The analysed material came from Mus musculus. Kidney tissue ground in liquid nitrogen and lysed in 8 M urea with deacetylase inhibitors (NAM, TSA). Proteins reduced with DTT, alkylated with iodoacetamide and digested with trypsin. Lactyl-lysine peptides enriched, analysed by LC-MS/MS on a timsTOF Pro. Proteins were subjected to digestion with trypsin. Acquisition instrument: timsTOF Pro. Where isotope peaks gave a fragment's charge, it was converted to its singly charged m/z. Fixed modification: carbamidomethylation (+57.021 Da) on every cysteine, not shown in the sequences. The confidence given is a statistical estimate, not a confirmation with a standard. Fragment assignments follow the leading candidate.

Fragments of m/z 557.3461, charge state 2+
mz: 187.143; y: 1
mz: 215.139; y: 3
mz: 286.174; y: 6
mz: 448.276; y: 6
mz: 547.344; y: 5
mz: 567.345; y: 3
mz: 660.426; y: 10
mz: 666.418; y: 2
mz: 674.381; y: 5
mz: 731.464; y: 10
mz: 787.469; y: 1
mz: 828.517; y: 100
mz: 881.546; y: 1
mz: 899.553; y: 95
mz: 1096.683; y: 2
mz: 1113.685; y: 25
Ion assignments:
187.14: a2
215.14: b2
286.17: b3
448.28: y3
547.34: y4
567.35: b6
660.43: y5
666.42: b7
731.46: y6
828.52: y7
881.55: y8-H2O
899.55: y8
1113.69: precursor
Assignment: TIAPALVSK[hydroxyisobutyryl]K
Match probability: 90%
Also possible: none in contention
Elemental formula: C51H92N12O15
Calculated monoisotopic mass: 1112.6805 Da
Error: -2.6 ppm
Intensity explained: 97%
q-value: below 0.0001
Residues the ladder does not order: T1-I2, S8-K10